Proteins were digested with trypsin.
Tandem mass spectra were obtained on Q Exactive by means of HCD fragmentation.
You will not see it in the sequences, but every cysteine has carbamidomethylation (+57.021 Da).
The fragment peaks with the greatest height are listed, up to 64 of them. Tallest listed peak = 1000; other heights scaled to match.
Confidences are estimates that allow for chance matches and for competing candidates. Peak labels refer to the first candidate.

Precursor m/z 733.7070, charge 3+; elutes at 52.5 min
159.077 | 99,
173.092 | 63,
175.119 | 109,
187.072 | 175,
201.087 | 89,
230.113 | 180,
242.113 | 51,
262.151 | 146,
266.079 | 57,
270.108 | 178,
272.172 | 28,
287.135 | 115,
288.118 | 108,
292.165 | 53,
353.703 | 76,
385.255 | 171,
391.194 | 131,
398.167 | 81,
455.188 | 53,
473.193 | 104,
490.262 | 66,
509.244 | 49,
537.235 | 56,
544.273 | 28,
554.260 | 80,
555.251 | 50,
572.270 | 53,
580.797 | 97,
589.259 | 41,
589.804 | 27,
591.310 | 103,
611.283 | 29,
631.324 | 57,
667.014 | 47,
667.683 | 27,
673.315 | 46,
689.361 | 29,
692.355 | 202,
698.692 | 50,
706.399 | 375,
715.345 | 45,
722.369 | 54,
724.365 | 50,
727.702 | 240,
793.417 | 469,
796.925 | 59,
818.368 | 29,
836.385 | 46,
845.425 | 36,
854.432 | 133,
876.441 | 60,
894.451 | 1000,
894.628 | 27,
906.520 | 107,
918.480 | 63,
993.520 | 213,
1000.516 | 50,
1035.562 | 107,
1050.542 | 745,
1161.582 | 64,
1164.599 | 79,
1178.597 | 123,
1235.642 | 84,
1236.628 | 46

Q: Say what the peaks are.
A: {"175.119": "y1", "385.255": "y3", "706.399": "y6", "353.703": "y6^2", "906.520": "y8", "1035.562": "y9", "1164.599": "y10", "1235.642": "y11", "796.925": "y15^2", "854.432": "y16^2", "918.480": "y17^2", "667.014": "y18^3", "201.087": "b2", "836.385": "b8", "689.361": "y6-17", "845.425": "y16-18^2", "589.259": "b5-18", "818.368": "b8-18", "509.244": "b10-18^2", "173.092": "a2", "727.702": "precursor-18^3", "230.113": "internal ASA"}

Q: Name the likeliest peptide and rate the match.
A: EAYKDASAKAEELSPSHPIR, probability 99%